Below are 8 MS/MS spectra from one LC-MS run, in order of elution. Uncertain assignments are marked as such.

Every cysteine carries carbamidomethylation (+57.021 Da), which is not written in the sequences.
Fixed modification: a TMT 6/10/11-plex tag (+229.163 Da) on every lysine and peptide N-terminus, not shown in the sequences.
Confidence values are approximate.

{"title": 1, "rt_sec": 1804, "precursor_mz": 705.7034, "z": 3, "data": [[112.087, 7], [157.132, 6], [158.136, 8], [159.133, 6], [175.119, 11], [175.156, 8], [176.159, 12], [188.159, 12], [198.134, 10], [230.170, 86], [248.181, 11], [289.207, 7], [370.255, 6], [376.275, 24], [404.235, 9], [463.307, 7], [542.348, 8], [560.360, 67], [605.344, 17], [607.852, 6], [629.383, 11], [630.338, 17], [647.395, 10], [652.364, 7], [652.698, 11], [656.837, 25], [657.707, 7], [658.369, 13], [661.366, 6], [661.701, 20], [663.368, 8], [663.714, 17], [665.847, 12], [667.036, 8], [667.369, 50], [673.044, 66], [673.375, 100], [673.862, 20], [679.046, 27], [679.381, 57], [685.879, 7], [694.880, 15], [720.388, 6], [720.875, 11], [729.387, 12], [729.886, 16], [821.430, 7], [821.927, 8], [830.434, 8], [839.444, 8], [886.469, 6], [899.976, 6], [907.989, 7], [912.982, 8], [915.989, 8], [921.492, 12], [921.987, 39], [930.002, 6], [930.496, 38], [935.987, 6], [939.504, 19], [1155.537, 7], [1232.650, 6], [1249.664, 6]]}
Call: SSSRPTTASQRS(+79.97)PSK (confidence 85%)
Fragment assignments:
  673.375 precursor-H3PO4^3 M+1
  230.170 intact tag
  560.360 y3
  673.044 precursor-H3PO4^3
  376.275 y1
  630.338 b4-NH3
  729.886 b12-H3PO4^2 M+1
  694.880 b11^2
  729.387 b12-H3PO4^2
  629.383 y4-H3PO4
  404.235 b2
  821.927 b14-H3PO4^2 M+1
  542.348 y3-H2O
  112.087 imm R-NH3
  821.430 b14-H3PO4^2
  463.307 y2
  289.207 a1
  685.879 b11-H2O^2
  1232.650 b10

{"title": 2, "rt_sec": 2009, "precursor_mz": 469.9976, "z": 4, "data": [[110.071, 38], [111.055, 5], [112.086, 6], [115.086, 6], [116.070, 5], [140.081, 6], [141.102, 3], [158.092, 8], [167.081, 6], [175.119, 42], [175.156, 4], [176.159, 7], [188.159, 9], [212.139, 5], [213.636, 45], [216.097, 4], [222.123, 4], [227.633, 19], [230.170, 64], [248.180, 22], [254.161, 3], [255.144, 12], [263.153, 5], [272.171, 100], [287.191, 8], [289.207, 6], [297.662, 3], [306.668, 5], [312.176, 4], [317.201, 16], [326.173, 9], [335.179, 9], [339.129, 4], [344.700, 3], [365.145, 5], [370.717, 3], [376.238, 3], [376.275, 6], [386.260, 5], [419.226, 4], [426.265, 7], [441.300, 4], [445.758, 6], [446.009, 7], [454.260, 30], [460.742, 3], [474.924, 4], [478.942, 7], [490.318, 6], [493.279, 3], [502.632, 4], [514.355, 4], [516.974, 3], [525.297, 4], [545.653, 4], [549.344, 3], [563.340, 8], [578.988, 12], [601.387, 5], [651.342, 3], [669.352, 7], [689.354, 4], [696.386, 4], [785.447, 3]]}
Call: SHASGVKTS(+79.97)PDPR (confidence 90%) or SHASGVKT(+79.97)SPDPR (confidence 10%)
Same sequence; the site is what is uncertain.
Fragment assignments (first sequence):
  272.171 y2
  230.170 intact tag
  175.119 y1
  110.071 imm H
  454.260 b2
  227.633 b2^2
  317.201 b1
  255.144 y2-NH3
  326.173 b5-H2O^2
  335.179 b5^2
  158.092 y1-NH3
  563.340 b7^2
  669.352 b5
  426.265 a2
  289.207 a1
  112.086 imm R-NH3
  306.668 b4^2
  263.153 b3^2
  601.387 int. SGVK
  514.355 int. GVK
  525.297 b3
  216.097 int. ASG
  254.161 y2-H2O
  297.662 b4-H2O^2
  651.342 b5-H2O

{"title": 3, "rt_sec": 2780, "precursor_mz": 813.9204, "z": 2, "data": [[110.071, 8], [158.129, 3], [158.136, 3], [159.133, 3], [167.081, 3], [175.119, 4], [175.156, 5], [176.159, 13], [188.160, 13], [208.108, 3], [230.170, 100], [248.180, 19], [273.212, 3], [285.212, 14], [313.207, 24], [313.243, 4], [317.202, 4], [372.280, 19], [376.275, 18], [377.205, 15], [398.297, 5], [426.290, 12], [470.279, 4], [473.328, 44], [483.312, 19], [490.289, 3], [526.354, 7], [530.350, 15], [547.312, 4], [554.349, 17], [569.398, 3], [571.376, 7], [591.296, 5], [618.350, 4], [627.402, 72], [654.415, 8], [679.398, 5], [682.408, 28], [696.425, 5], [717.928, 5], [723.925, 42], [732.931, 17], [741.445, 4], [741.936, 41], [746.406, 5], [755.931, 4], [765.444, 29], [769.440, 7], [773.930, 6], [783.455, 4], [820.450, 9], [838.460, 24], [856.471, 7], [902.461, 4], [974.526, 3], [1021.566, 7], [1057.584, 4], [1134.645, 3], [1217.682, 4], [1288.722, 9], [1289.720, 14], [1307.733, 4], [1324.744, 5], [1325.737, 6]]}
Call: M(+15.99)IGAQSS(+79.97)PGPK (confidence 90%) or M(+15.99)IGAQS(+79.97)SPGPK (confidence 10%)
Same sequence; the site is what is uncertain.
Fragment assignments (first sequence):
  230.170 intact tag
  627.402 y4
  473.328 y2
  682.408 b5-CH4SO
  483.312 b3-CH4SO
  376.275 y1
  554.349 b4-CH4SO
  530.350 y3
  377.205 b1
  426.290 b2-CH4SO
  769.440 b6-CH4SO
  746.406 b5
  696.425 y5-H3PO4
  902.461 b7-H3PO4
  618.350 b4
  547.312 b3
  783.455 y6-H3PO4
  490.289 b2

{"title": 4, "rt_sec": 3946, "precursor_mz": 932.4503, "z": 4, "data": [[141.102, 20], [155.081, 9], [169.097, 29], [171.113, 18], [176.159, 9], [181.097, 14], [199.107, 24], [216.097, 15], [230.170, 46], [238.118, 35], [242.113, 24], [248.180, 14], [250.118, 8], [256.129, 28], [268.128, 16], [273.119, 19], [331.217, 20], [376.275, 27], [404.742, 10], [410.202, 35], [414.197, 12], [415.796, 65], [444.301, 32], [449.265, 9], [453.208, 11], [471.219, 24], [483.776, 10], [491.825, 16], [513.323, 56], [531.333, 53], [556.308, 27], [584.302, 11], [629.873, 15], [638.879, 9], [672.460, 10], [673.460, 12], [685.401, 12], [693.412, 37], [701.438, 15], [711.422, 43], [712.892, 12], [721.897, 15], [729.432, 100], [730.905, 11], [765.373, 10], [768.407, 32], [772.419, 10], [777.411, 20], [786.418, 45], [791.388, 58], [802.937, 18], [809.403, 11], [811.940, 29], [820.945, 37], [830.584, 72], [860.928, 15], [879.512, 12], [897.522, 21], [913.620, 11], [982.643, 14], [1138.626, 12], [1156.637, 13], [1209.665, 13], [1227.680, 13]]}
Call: TLSPTPASATAPTS(+79.97)QGIPT(+79.97)S(+79.97)DEESTPKK (confidence 25%) or TLSPTPASATAPT(+79.97)SQGIPT(+79.97)SDEEST(+79.97)PKK (confidence 25%) or TLSPTPASATAPT(+79.97)SQGIPT(+79.97)S(+79.97)DEESTPKK (confidence 15%) or TLSPTPASATAPT(+79.97)S(+79.97)QGIPTS(+79.97)DEESTPKK (confidence 10%)
Same sequence; the site is what is uncertain.
Fragment assignments (first sequence):
  729.432 b5
  830.584 y3
  415.796 y3^2
  513.323 b3-H2O
  531.333 b3
  230.170 intact tag
  711.422 b5-H2O
  238.118 int. PAS-H2O
  444.301 b2
  256.129 int. PAS
  376.275 y1
  897.522 b7
  331.217 b1
  629.873 y7-H2O^2
  701.438 a5
  1209.665 b11-H2O
  1227.680 b11
  1156.637 b10
  1138.626 b10-H2O
  879.512 b7-H2O
  913.620 y4-H2O
  730.905 y9-H3PO4^2
  638.879 y7^2

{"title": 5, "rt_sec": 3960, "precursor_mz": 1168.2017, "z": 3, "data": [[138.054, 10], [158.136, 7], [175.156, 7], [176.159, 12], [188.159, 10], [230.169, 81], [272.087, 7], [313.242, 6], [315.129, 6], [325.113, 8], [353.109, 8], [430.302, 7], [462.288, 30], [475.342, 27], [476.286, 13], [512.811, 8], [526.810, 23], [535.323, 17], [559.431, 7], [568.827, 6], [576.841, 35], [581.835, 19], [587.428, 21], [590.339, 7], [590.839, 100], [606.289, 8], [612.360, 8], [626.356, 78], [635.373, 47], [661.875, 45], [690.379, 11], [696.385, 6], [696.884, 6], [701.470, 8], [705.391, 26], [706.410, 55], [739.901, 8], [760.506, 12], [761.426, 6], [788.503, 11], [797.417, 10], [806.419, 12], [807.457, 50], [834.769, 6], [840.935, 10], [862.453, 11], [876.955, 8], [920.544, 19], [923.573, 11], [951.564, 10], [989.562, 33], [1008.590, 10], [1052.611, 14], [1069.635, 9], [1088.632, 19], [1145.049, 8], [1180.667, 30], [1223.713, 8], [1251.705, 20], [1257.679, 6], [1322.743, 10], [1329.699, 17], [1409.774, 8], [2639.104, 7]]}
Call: KGGSYTQAASS(+79.97)DSAQGS(+79.97)DVS(+79.97)LTACKV (confidence 70%) or KGGSYTQAASSDS(+79.97)AQGS(+79.97)DVS(+79.97)LTACKV (confidence 15%) or KGGSYTQAASS(+79.97)DS(+79.97)AQGSDVS(+79.97)LTACKV (confidence 10%)
Same sequence; the site is what is uncertain.
Fragment assignments (first sequence):
  590.839 b7^2
  230.169 intact tag
  626.356 b8^2
  706.410 y4
  807.457 y5
  635.373 y3
  661.875 b9^2
  989.562 y7-H3PO4
  1180.667 b7
  475.342 y2
  705.391 b10^2
  526.810 b6^2
  587.428 b1
  1251.705 b8
  920.544 y6
  1088.632 y8-H3PO4
  581.835 b7-H2O^2
  1052.611 b6
  476.286 b5^2
  760.506 a4
  788.503 b4
  923.573 a5
  690.379 int. TACK
  951.564 b5
  1322.743 b9
  797.417 b12-H3PO4^2
  840.935 b13-H3PO4^2
  701.470 b3
  1223.713 a8
  739.901 b11-H3PO4^2
  1409.774 b10
  559.431 a1
  696.884 b10-NH3^2
  696.385 b10-H2O^2

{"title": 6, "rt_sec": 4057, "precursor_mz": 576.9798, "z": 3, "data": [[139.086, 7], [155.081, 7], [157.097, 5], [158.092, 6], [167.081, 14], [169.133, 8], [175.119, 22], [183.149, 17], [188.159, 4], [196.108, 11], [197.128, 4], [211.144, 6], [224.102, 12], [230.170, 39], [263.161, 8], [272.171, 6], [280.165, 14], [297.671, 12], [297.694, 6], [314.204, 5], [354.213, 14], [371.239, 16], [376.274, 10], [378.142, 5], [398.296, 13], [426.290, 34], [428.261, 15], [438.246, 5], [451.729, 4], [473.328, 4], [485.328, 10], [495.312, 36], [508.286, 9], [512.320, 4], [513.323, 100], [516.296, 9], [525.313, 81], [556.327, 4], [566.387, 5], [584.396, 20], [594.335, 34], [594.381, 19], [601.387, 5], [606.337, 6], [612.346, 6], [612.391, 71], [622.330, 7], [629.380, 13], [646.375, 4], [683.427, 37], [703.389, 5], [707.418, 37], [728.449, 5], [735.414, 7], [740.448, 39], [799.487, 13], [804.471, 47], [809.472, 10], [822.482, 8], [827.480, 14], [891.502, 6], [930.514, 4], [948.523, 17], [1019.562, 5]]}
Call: PVSVAGSPLS(+79.97)PGPVR (confidence 99%)
Fragment assignments:
  513.323 b3
  525.313 y5
  612.391 b4
  804.471 y8-H3PO4
  230.170 intact tag
  740.448 b6
  683.427 b5
  707.418 y7-H3PO4
  495.312 b3-H2O
  426.290 b2
  594.335 y6-H3PO4
  175.119 y1
  584.396 a4
  594.381 b4-H2O
  948.523 y10-H3PO4
  183.149 int. PL-CO
  371.239 y3
  428.261 y4
  354.213 y3-NH3
  827.480 b7
  799.487 a7
  398.296 a2
  297.671 y6-H3PO4^2
  809.472 b7-H2O
  485.328 a3
  508.286 y5-NH3
  263.161 y5^2
  169.133 int. PV-CO
  155.081 int. PG
  211.144 int. PL
  158.092 y1-NH3
  891.502 y9-H3PO4
  378.142 int. PLS(+79.97)
  1019.562 y11-H3PO4
  197.128 int. PV
  451.729 y8^2

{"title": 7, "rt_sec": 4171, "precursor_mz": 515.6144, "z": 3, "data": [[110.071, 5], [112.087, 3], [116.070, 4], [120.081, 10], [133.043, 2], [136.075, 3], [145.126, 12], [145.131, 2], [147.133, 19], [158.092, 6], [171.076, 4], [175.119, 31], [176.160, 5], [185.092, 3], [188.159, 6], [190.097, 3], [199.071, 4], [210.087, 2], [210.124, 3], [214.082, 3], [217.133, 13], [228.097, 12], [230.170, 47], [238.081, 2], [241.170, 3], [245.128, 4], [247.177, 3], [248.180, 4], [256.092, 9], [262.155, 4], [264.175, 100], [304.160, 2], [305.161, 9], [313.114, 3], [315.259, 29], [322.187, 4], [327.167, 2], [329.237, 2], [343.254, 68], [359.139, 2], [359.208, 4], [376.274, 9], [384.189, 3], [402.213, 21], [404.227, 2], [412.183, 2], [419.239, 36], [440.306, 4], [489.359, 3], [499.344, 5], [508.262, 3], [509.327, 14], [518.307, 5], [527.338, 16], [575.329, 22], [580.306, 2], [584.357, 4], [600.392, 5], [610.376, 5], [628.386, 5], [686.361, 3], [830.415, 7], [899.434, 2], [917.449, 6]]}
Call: LPSTSGS(-18.01)EGVPFR (confidence 70%) or LPSTS(-18.01)GSEGVPFR (confidence 15%) or LPSTSGSE(-18.01)GVPFR (confidence 5%)
Same sequence; the site is what is uncertain.
Fragment assignments (first sequence):
  343.254 b1
  230.170 intact tag
  419.239 y3
  175.119 y1
  315.259 a1
  575.329 y5
  402.213 y3-NH3
  527.338 b3
  509.327 b3-H2O
  217.133 int. PF-CO
  120.081 imm F
  256.092 int. GS(-18.01)E
  305.161 y2-NH3
  830.415 y8
  158.092 y1-NH3
  917.449 y9
  610.376 b4-H2O
  499.344 a3
  600.392 a4
  628.386 b4
  518.307 y4
  199.071 int. S(-18.01)E
  171.076 int. S(-18.01)E-CO
  322.187 y2
  440.306 b2
  245.128 int. PF
  210.124 y3^2
  686.361 y6-H2O
  112.087 imm R-NH3
  313.114 int. GS(-18.01)EG
  185.092 int. PS
  214.082 int. SGS(-18.01)
  238.081 int. GS(-18.01)E-H2O
  899.434 y9-H2O

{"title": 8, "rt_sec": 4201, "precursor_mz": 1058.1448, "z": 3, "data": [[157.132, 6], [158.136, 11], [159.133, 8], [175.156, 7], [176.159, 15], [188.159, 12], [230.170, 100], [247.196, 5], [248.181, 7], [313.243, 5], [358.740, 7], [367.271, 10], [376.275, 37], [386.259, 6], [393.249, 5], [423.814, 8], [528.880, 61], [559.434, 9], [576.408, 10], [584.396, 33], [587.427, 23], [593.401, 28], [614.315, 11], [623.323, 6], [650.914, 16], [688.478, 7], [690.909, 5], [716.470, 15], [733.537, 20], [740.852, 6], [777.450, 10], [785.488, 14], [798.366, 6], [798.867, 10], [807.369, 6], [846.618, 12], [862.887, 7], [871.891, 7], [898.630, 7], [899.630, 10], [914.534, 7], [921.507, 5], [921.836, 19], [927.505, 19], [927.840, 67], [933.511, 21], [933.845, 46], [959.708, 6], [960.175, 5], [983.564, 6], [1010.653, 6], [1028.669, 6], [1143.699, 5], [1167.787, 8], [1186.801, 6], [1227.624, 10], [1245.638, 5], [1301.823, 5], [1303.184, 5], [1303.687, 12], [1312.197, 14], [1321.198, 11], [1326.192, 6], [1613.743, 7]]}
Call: KES(+79.97)ES(+79.97)EDS(+79.97)S(+79.97)DDEPLIKK (confidence 75%)
Fragment assignments:
  230.170 intact tag
  528.880 y5^2
  376.275 y1
  584.396 y6-H2O^2
  593.401 y6^2
  587.427 b1
  733.537 y2
  650.914 y7^2
  716.470 b2
  785.488 b3-H3PO4
  846.618 y3
  367.271 y2^2
  559.434 a1
  1167.787 y6-H2O
  423.814 y3^2
  688.478 a2
  914.534 b4-H3PO4
  358.740 b2^2
  959.708 y4
  393.249 b3-H3PO4^2

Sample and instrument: Source organism: Homo sapiens. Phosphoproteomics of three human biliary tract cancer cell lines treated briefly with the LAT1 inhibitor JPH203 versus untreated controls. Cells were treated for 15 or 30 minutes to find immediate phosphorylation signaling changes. Sample conditions: material: biliary tract cancer cells; strain: KKU-213; time: 30 min; extract: Fe(III)-IMAC phosphopeptide enrichment. Cleaved with trypsin. Spectra from Q Exactive.